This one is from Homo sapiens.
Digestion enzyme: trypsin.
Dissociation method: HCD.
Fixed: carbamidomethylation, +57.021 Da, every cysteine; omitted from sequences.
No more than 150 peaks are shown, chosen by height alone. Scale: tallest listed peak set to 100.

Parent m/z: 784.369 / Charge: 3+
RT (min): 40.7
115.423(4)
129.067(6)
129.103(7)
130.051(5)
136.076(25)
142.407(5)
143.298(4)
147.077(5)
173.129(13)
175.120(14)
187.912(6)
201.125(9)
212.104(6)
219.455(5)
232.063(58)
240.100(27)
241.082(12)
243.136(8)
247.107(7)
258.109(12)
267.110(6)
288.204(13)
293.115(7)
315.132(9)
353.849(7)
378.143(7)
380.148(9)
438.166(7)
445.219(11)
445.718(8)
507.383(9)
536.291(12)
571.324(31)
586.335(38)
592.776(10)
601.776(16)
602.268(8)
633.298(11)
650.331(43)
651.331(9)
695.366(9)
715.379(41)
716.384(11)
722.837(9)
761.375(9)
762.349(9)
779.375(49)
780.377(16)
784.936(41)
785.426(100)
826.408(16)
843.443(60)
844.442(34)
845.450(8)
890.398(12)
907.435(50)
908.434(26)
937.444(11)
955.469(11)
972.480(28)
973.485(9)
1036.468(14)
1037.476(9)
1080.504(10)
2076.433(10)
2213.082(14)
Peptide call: ADKLHEEYESLEQENTM[+15.9949]LR [90%]
Mods: oxidation on M17
Chemical formula: C98H155N27O38S
Calculated mass: 2350.0747 Da
Explained intensity: 42%
From protein: Basic leucine zipper transcriptional factor ATF-like 3 (BATF3, Q9NR55)
Taxon: Homo sapiens
Order not fixed by the main ion series: A1-S10, T16-M17
Peak annotations: 175.120 y1, 288.204 y2, 536.291 y4, 650.331 y5, 779.375 y6, 907.435 y7, 1036.468 y8, 601.776 b10 2+, 722.837 b12 2+, 586.335 y5-CH4SO, 715.379 y6-CH4SO, 762.349 y6-NH3, 445.219 y7-H2O 2+, 972.480 y8-CH4SO, 380.148 int YES, 136.076 Imm-Y, 445.718 y7-H2O 2+ isotope, 651.331 y5 isotope, 716.384 y6-CH4SO isotope, 780.377 y6 isotope, 908.434 y7 isotope, 973.485 y8-CH4SO isotope, 1037.476 y8 isotope